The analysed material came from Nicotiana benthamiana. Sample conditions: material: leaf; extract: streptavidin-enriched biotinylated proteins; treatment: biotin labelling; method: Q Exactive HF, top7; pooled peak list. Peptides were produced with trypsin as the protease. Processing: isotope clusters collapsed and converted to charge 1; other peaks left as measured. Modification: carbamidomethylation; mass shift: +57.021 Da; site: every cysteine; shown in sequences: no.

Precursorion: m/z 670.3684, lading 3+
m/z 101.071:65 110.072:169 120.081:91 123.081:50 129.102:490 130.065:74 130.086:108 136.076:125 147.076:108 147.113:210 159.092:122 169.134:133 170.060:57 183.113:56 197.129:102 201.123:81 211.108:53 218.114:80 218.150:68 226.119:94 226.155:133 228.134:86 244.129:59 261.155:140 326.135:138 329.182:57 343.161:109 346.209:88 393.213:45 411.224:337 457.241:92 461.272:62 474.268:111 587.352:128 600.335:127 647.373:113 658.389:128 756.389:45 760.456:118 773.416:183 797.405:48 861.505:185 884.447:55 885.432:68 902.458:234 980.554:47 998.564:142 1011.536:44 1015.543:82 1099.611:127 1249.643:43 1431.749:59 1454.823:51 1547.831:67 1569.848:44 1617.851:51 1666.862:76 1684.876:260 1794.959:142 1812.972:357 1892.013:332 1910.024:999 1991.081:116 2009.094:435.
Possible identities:
- VPKDDLEITHTLSVSLNK (confident)
Elemental formula: C88H149N23O30
Calculated mass: 2008.0841 Da
Precursor error: -0.3 ppm
Cleavages seen: 14 of 17
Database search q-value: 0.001
Annotated peaks: {"H immonium": 110.072, "y1-H2O": 129.102, "y1-NH3": 130.086, "y1": 147.113, "a2": 169.134, "LS-H2O internal": 183.113, "b2": 197.129, "LS internal": 201.123, "PK internal": 226.155, "LN internal": 228.134, "y2-NH3": 244.129, "y2": 261.155, "y4": 461.272, "y6": 647.373, "y7": 760.456, "b7": 797.405, "y8": 861.505, "y9-H2O": 980.554, "y9": 998.564, "b9": 1011.536, "y10": 1099.611, "b11": 1249.643, "b13-H2O": 1431.749, "y13": 1454.823, "y14": 1569.848, "b15-H2O": 1617.851, "y15-H2O": 1666.862, "y15": 1684.876, "y16-H2O": 1794.959, "y16": 1812.972, "y17-H2O": 1892.013, "y17": 1910.024, "parent": 2009.094}